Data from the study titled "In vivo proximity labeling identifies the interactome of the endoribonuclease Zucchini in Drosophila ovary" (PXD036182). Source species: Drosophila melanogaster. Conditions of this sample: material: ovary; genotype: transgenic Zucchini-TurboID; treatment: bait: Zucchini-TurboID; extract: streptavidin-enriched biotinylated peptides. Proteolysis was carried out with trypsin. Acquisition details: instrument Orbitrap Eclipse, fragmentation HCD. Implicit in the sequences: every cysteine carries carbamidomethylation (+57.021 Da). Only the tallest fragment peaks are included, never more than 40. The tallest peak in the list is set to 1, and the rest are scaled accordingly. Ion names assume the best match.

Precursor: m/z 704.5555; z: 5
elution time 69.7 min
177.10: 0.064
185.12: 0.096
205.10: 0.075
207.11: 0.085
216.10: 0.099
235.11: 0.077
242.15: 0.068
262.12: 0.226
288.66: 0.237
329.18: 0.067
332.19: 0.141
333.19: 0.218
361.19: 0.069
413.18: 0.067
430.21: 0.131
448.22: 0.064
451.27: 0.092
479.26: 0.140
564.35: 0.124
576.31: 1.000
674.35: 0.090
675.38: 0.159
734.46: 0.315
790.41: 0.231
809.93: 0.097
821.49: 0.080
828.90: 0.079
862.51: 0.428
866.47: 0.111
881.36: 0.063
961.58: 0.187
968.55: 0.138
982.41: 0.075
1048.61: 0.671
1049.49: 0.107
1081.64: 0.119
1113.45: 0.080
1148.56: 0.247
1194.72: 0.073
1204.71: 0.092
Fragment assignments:
| m/z | ion |
|---|---|
| 332.19 | y4 |
| 479.26 | y5 +F |
| 576.31 | y6 +P |
| 288.66 | y6(2+) |
| 675.38 | y7 +V |
| 790.41 | y8 +D |
| 828.90 | y15(2+) |
| 235.11 | b2 +FS |
| 1049.49 | b9 |
| 1148.56 | b10 +V |
| 674.35 | b12(2+) +KA |
| 809.93 | b15(2+) +LSA |
| 866.47 | b16(2+) +L |
| 207.11 | a2 |
| 430.21 | int. PFGGA |
Suggested sequence: FSLDVSRDEVKALSALMTFKCACVDVPFGGAK (fairly high)
Elemental formula: C155H248N40O47S3
Calculated mass: 3517.7408 Da
Precursor mass error: +0.1 ppm
Intensity explained: 45%
Bond coverage: 12 of 31
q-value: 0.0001
Protein match: Glutamate dehydrogenase, mitochondrial (Gdh, P54385)
Organism: Drosophila melanogaster
Another precursor seems to contribute: GFGVSVQGIIIYR [z=2] - b2 205.10, b3 262.12, b4 361.19, b5 448.22, y3 451.27, y4 564.35, y6 734.46, y7 862.51, y8 961.58, y9 1048.61, y11 1204.71